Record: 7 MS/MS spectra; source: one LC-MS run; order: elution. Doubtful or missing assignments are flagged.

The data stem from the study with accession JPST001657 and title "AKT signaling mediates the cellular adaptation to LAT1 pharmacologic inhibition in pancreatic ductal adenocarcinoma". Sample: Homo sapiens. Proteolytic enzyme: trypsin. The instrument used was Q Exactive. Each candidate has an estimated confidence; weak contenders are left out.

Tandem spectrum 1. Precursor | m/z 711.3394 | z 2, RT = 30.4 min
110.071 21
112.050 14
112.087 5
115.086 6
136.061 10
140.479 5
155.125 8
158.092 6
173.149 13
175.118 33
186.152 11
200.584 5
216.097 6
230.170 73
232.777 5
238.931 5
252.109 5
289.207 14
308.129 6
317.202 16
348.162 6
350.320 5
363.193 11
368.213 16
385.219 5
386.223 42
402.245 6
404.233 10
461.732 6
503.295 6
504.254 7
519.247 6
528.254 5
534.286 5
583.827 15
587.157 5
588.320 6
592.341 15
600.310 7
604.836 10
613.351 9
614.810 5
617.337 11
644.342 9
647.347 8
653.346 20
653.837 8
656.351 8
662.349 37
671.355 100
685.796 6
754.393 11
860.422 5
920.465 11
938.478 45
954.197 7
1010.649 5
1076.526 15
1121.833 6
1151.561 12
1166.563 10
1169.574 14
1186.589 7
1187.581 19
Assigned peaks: no assignments
Best hit: unidentified

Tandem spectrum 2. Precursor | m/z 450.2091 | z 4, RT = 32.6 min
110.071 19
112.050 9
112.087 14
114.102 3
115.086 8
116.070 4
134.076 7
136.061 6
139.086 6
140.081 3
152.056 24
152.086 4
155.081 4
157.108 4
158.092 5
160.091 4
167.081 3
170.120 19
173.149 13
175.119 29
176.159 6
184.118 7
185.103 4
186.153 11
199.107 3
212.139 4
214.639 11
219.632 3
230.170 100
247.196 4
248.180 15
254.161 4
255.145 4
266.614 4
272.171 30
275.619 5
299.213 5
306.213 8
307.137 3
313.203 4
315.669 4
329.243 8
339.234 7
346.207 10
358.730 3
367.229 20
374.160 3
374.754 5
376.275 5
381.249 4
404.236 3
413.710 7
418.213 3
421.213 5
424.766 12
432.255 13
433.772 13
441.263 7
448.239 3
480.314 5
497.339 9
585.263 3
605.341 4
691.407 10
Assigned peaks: no assignments
Best hit: unidentified

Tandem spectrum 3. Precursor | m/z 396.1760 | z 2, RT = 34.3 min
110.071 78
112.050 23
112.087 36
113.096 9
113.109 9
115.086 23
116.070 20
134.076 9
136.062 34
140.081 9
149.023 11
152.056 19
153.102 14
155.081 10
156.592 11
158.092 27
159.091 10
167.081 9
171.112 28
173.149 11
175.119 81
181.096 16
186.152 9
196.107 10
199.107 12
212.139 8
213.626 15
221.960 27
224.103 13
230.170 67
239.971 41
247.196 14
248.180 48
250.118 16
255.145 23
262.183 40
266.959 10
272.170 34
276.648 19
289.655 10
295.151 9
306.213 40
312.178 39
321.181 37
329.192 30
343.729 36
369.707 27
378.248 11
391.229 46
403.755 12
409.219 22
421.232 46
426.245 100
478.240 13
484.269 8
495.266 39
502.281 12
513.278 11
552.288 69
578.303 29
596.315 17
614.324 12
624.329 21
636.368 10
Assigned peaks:
* 426.245 = y(4)
* 175.119 = y(1)
* 112.087 = immonium R-17
* 272.170 = y(2)
* 329.192 = y(3)
* 158.092 = y(1)-17
* 255.145 = y(2)-17
* 409.219 = y(4)-17
* 213.626 = y(4)(2+)
Best hit: [Acetyl]-T[Phospho]AAPGPR (very low); or [Acetyl]-T[Phospho]APAGPR (very low)

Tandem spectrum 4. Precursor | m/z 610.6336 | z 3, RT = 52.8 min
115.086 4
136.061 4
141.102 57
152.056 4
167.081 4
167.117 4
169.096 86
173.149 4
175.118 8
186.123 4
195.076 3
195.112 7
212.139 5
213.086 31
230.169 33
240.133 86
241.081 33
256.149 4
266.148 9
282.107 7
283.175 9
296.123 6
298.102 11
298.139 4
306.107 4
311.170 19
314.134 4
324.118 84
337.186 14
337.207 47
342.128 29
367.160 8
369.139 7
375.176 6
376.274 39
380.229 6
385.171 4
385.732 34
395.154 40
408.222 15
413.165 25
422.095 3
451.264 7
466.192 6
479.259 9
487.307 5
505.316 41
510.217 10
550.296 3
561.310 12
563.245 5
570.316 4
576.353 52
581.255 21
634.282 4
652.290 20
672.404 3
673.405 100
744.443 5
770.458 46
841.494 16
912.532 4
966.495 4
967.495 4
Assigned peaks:
* 673.405 = y(4)
* 169.096 = internal-AP
* 240.133 = internal-APA
* 141.102 = internal-AP-28
* 576.353 = y(3)
* 337.207 = y(4)(2+)
* 770.458 = y(5)
* 505.316 = y(2)
* 376.274 = y(1)
* 385.732 = y(5)(2+)
* 230.169 = tag ion
* 241.081 = b(2)-98
* 342.128 = b(3)-98
* 413.165 = b(4)-98
* 581.255 = b(6)-98
* 652.290 = b(7)-98
* 311.170 = internal-APAA
* 841.494 = y(6)
* 408.222 = internal-PAAPA
* 337.186 = internal-PAAP
* 510.217 = b(5)-98
* 479.259 = internal-PAAPAA
* 266.148 = internal-APP
* 195.112 = internal-PP
* 487.307 = y(2)-18
* 298.139 = internal-PAE
* 912.532 = y(7)
* 167.117 = internal-PP-28
* 422.095 = b(3)-18
Best hit: [Acetyl]-S[Phospho]ETAPAAPAAAPPAEK[TMT6plex] (medium); or [Acetyl]-SET[Phospho]APAAPAAAPPAEK[TMT6plex] (very low)

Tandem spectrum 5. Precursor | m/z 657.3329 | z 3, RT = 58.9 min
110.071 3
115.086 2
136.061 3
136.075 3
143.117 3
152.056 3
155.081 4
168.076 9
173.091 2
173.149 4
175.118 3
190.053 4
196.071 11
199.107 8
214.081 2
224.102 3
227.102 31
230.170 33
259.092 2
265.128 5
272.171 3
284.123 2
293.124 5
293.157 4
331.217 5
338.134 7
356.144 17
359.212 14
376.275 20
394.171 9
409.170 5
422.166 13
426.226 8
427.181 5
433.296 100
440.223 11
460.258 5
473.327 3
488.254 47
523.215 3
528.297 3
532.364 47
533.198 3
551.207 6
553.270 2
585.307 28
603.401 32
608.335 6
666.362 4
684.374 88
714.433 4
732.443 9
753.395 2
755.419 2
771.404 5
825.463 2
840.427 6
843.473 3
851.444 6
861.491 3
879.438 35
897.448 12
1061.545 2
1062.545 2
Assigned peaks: no assignments
Best hit: no reliable match

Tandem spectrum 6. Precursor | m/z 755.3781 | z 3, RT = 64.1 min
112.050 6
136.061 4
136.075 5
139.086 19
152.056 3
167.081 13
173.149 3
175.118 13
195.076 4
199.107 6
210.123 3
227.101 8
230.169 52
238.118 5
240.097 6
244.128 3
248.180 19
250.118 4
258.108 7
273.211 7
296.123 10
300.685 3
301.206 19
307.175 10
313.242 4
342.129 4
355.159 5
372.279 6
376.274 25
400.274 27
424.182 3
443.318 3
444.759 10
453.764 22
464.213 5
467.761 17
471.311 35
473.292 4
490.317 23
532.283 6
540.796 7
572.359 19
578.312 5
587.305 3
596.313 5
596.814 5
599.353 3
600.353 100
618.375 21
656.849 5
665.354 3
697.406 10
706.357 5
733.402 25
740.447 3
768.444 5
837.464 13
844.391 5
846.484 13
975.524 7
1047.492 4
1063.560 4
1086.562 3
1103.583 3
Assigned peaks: no assignments
Best hit: not identified

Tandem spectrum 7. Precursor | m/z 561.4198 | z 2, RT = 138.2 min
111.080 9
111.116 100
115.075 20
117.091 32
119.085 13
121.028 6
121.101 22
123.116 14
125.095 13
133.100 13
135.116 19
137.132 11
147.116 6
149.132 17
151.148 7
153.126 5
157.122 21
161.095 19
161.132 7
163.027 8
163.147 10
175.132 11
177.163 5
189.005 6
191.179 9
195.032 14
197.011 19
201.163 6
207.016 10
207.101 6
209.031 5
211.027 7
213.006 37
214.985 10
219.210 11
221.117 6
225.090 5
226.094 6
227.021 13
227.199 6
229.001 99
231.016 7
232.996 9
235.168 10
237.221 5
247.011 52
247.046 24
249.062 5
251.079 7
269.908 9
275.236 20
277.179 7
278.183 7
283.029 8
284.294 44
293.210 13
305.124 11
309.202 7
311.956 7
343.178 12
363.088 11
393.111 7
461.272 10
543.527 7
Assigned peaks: no assignments
Best hit: not identified